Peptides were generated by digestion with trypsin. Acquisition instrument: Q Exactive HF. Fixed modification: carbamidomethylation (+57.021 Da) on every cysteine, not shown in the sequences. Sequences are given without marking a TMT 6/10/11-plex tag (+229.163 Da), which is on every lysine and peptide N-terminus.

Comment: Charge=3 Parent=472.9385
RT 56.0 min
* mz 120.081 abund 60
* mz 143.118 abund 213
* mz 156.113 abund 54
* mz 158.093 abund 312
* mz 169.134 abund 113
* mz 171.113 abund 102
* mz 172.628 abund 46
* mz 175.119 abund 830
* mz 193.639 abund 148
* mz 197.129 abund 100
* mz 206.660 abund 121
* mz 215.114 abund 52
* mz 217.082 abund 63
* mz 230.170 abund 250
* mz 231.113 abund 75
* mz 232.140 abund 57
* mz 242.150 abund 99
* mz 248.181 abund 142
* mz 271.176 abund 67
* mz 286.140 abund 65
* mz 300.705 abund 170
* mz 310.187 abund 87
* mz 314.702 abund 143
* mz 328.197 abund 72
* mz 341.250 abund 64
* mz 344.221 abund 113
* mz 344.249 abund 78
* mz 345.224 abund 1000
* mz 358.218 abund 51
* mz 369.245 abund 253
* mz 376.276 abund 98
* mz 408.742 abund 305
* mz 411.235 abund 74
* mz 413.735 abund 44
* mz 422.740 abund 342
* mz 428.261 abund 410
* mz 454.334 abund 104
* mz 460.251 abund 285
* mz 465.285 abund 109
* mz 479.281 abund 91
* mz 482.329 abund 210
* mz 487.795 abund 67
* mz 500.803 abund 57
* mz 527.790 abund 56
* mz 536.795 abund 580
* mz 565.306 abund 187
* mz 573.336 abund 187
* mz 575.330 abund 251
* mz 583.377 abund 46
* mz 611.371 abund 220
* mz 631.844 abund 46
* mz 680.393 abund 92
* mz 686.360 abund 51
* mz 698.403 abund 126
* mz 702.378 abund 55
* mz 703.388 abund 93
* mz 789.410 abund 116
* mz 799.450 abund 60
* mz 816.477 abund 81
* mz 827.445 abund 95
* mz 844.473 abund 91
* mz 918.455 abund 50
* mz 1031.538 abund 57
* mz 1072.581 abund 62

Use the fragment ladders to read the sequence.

Precursor record: m/z 472.9385 | charge 3+ | neutral mass 1415.794 Da.

The y series goes from the C-terminus, and its starting value is water plus a proton (19.018):
y1 175.119: +156.101 = R
y3 345.224: +170.105 = a gap consistent with A + V, or G + L/I
y4 460.251: +115.027 = D
y5 573.336: +113.085 = L/I
y6 702.378: +129.042 = E
y7 789.410: +87.032 = S
y8 918.455: +129.045 = E
y9 1031.538: +113.083 = L/I
From the final y ion to the whole peptide (MH+): 385.26 = R with the terminal +229.16

The b ladder begins at 1.007 (a proton) and is read from the N-terminus:
b ion 844.473: +843.466 = a stretch of undetermined residues
b ion 1072.581: +228.108 = a gap consistent with D + L/I, or E + V, or M + P
Step from the final b ion to the whole peptide (MH+ - H2O): 326.21 = a stretch of undetermined residues

Together the steps give RLESELD[170.105 Da]R, with each open stretch written as its mass. Leu and Ile weigh the same, so both are written L.

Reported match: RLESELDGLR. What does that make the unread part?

- GL: calculated 170.106, observed 170.105
Its calculated mass is 1415.794 Da, and the precursor gives 1415.794.

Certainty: almost certain
Explained peaks: y1 (175.12) | y3 (345.22) | y4 (460.25) | y5 (573.34) | y6 (702.38) | y7 (789.41) | y8 (918.46) | y9 (1031.54) | b1^2 (193.64) | b3^2 (314.70) | b4^2 (358.22) | b5 (844.47) | b5^2 (422.74) | b6^2 (479.28) | b7 (1072.58) | b7^2 (536.80) | b8^2 (565.31) | y1-NH3 (158.09) | y2-NH3 (271.18) | y3-NH3 (328.20) | b2-NH3 (482.33) | b3-NH3 (611.37) | b4-NH3 (698.40) | b5-NH3 (827.45) | b5-H2O^2 (413.74) | b7-H2O^2 (527.79) | a5 (816.48) | int. GL-CO (143.12) | int. GL (171.11) | int. ES (217.08) | int. LDG (286.14) | intact tag (230.17)